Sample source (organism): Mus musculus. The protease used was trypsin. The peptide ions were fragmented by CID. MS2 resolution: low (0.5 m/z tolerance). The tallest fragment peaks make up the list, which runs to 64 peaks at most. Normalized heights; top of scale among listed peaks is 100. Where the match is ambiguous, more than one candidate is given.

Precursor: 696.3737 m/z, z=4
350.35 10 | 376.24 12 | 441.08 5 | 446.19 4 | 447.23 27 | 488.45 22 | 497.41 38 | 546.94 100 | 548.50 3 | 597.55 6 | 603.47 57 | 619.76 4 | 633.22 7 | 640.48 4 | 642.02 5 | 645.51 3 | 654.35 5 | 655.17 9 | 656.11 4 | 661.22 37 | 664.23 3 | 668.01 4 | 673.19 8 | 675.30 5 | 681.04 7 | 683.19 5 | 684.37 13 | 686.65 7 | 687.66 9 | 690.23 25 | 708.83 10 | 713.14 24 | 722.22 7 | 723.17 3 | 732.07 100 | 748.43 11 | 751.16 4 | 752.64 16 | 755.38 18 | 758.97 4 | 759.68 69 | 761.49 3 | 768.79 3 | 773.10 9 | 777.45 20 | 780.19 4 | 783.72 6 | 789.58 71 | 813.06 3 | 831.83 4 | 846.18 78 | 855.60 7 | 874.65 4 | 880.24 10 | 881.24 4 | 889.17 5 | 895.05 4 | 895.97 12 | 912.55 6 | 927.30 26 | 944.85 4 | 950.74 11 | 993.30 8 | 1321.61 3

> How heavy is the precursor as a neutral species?
2781.466 Da, found by subtracting 1.00728 from the m/z and multiplying the difference by 4.

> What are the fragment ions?
376.24  y1 +K[TMT6plex]
655.17  y9²⁺
732.07  y11²⁺ +PG
488.45  y11³⁺
789.58  y12²⁺ +D
846.18  y13²⁺ +L
895.97  y14²⁺ +V
664.23  b4
880.24  b6 +SE
993.30  b7 +L
497.41  b7²⁺
546.94  b8²⁺ +V
603.47  b9²⁺ +L
661.22  b10²⁺ +D
831.83  b14²⁺
881.24  b6+i

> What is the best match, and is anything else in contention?
1) [TMT6plex]-EASFSELVLDPGTSVIDTC[Carbamidomethyl]RK[TMT6plex] - 0.99

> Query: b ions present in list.
b4, b6, b7, b8, b9, b10 and b14.

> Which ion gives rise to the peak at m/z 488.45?
The peak at m/z 488.45 is the ion y11³⁺, which here means the last 11 residues (PGTSVIDTCRK), charge 3+.

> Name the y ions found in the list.
y1, y9, y11, y12, y13 and y14.